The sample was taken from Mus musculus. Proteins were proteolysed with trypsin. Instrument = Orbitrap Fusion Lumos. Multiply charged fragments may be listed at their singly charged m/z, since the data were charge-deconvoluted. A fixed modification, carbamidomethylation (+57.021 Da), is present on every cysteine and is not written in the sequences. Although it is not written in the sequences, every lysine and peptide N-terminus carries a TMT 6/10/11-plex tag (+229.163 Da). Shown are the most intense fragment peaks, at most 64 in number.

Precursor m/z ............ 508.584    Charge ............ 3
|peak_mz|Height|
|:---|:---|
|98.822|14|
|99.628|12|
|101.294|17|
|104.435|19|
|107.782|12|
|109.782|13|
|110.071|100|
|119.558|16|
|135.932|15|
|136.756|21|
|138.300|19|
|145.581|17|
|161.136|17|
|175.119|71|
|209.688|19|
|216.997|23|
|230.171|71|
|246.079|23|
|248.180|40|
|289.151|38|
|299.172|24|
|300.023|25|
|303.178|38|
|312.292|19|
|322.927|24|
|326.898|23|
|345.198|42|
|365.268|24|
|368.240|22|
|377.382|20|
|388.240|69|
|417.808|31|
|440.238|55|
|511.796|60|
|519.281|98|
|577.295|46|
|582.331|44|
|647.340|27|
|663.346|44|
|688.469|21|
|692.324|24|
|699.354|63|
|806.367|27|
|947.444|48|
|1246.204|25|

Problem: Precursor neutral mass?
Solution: From (m/z − 1.00728) × 3 we get 1522.730 Da.

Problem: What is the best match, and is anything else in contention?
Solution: SAMQANDHHQR 0.99

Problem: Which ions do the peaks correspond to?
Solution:
110.071,imm H
175.119,y_1
230.171,intact tag
289.151,y_4 2+
303.178,y_2
388.240,b_2
440.238,y_3
519.281,b_3
577.295,y_4
647.340,b_4
692.324,y_5
806.367,y_6
947.444,b_7

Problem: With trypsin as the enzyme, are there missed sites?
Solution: No, none.

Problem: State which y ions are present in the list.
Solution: y1, y2, y3, y4, y5 and y6.

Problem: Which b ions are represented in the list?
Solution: b2, b3, b4 and b7.

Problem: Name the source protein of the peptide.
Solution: Cationic amino acid transporter 2 (Slc7a2, P18581), residues 632 to 642.